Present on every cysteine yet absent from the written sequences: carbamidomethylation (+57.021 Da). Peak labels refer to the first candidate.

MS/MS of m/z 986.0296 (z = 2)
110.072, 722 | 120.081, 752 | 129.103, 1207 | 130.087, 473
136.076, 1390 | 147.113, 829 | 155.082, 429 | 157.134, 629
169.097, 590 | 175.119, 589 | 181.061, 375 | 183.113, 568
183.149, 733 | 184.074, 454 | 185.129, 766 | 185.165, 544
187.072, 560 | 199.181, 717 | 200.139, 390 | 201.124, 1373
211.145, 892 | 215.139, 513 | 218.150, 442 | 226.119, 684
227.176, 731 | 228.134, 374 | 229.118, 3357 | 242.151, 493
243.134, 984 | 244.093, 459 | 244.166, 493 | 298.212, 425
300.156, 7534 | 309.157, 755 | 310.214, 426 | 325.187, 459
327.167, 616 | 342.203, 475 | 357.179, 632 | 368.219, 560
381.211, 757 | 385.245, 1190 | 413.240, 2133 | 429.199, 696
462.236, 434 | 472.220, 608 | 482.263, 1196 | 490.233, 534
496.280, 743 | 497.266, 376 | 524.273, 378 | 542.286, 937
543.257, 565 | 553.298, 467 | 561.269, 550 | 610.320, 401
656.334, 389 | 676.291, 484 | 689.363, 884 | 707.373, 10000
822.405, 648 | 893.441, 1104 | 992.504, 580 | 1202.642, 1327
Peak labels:
y1: 147.11
y2: 218.15
y3: 381.21
y4: 482.26
y5: 553.30
y6: 610.32
y7: 707.37
y8: 822.41
y9: 893.44
y10: 992.50
y12: 1202.64
b2: 229.12
b3: 300.16
b4: 413.24
y1-H2O: 129.10
y1-NH3: 130.09
y2-H2O: 200.14
y7-H2O: 689.36
a2: 201.12
a4: 385.25
internal PG: 155.08
internal AL-CO: 157.13
internal PL-CO: 183.15
internal AL: 185.13
internal DA: 187.07
internal LL-CO: 199.18
internal PL: 211.15
internal LE-CO: 215.14
internal PGA: 226.12
internal LL: 227.18
internal LE: 243.13
internal EN: 244.09
internal ALL: 298.21
internal PLV: 310.21
internal NPL: 325.19
internal PGAT: 327.17
internal LEN: 357.18
internal PGATY: 490.23
internal PLVAD: 496.28
internal PGATYA: 561.27
imm. Y: 136.08
Putative peptide: IDALLENPLVADPGATYAK
Est. probability: 98%
Modifications: none
Monoisotopic mass: 1970.0361 Da
Precursor error: +4.4 ppm
Explained intensity: 80%
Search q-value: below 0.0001
Order taken from the database: I1-D2, L5-N7, P8-L9

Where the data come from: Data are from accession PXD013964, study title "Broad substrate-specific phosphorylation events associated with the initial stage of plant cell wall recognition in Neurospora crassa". The biological material was derived from Neurospora crassa. Sample conditions: strain: FGSC 2489; genotype: wild type; medium: Vogel's salts, pre-grown on 2% sucrose; treatment: D-galacturonic acid + L-rhamnose; dose: 1 mM each; time: 2 minute. Protein cleavage by trypsin. Spectrometer: Q Exactive.